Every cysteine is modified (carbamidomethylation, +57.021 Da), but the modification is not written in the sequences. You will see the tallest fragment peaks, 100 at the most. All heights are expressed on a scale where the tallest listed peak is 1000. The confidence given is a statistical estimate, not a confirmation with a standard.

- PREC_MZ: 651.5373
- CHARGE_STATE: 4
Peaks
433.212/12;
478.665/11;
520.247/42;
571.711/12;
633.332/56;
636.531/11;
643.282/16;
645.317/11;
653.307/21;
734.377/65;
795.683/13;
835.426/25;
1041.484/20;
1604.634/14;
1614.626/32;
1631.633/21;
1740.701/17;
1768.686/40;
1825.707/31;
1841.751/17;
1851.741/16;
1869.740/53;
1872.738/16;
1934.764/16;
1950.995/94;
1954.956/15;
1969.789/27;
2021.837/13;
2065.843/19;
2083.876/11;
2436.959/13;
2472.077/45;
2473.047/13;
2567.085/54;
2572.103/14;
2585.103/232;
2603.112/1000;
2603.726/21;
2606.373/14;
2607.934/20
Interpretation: MSGECAPNVSVSVSTSHTTISGGGSR and a potassium ion in place of a proton (+37.956 Da), position not fixed by the fragments [0.40]
Neutral mass: 2602.120 Da
Fragment assignments: y5 (433.212), y6 (520.247), y7 (633.332), y8 (734.377), y9 (835.426), y24(3+) (795.683), y25 (2472.077), b16 (1631.633), b17 (1768.686), b18 (1869.740), b20 (2083.876), b16-NH3 (1614.626), b18-H2O (1851.741), b20-H2O (2065.843), a17 (1740.701), a18 (1841.751), parent (2603.112)

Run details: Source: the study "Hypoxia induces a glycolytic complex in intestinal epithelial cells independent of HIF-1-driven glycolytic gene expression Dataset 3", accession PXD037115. The biological material was derived from Homo sapiens. The sample: strain: Caco-2; material: cells. The peptides come from proteins digested with trypsin. Data acquired on Q Exactive. Fragment peaks have been charge-reduced to 1+ wherever their charge could be determined.